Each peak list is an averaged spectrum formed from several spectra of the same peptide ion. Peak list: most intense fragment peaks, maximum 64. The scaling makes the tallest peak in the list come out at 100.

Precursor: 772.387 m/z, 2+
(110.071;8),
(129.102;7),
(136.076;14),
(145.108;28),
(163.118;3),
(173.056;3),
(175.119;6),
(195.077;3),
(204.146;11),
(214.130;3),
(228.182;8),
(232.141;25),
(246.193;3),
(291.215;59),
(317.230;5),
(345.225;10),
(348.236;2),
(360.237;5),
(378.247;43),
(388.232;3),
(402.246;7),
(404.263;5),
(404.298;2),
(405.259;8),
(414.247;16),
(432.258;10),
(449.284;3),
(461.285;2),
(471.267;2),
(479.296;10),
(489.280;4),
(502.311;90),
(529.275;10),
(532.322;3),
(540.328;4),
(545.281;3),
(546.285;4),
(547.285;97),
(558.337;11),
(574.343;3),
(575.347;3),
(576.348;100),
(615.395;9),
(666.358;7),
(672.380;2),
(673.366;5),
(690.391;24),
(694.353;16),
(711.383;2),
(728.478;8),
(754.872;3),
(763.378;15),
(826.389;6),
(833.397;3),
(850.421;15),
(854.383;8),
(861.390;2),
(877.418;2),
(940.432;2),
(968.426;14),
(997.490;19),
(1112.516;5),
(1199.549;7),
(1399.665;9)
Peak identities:
576.348 → y4+
547.285 → b4+
291.215 → y1+
378.247 → y2+
145.108 → cleaved tag
232.141 → b1+
690.391 → y5+
997.490 → y7+
414.247 → b3-H2O+
694.353 → b5+
763.378 → precursor-H2O++
850.421 → y6+
968.426 → b7+
204.146 → a1+
558.337 → y4-H2O+
432.258 → b3+
479.296 → y3+
529.275 → b4-H2O+
345.225 → b2+
854.383 → b6+
1199.549 → y9+
666.358 → a5+
826.389 → a6+
673.366 → y5-NH3+
317.230 → a2+
1112.516 → y8+
360.237 → y2-H2O+
404.263 → a3+
833.397 → y6-NH3+
940.432 → a7+
461.285 → y3-H2O+
672.380 → y5-H2O+
Proposed peptides:
1. (+144.10)-SLSDFC(+57.02)NPTSK(+144.10), 99%
Calculated monoisotopic mass: 1542.7592 Da | Share of listed intensity explained: 72% | Order taken from the database: none

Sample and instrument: In terms of species, the sample is from Plasmodium falciparum. Fragmentation was done with HCD.